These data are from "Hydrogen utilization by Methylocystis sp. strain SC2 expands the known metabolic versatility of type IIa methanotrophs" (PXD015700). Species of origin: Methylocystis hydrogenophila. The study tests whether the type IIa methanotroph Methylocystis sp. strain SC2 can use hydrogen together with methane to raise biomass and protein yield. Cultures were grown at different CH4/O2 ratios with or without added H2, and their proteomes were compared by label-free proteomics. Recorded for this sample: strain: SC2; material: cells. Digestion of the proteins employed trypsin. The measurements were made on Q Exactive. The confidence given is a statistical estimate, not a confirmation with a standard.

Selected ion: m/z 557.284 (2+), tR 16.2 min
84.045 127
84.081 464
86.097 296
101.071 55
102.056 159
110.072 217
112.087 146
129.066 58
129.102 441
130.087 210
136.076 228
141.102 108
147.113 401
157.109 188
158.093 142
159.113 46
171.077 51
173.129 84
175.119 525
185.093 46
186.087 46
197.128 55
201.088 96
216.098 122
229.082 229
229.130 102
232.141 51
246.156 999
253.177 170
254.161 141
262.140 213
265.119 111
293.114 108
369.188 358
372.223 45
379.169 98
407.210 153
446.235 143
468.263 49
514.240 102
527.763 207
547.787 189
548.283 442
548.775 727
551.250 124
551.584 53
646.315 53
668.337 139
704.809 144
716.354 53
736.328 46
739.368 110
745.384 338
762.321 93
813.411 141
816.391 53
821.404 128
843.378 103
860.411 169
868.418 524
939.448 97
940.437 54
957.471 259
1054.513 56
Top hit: RPDVAEAEAR
Probability correct: 99%
Other contenders: n/a
Matched intensity: 53%
Bonds covered: 8 of 9
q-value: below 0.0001
Fragment annotation: 246.156 is y2 | 548.775 is prec-NH3++ | 175.119 is y1 | 868.418 is b8 | 548.283 is prec-H2O++ | 369.188 is b3 | 745.384 is y7 | 957.471 is y9 | 157.109 is y1-H2O | 860.411 is y8 | 102.056 is imm. E | 112.087 is imm. R-NH3 | 446.235 is y4 | 158.093 is y1-NH3 | 254.161 is b2 | 668.337 is b6 | 84.045 is imm. E-H2O | 739.368 is b7 | 843.378 is y8-NH3 | 229.130 is y2-NH3 | 939.448 is b9 | 201.088 is int(AE) | 940.437 is y9-NH3 | 646.315 is y6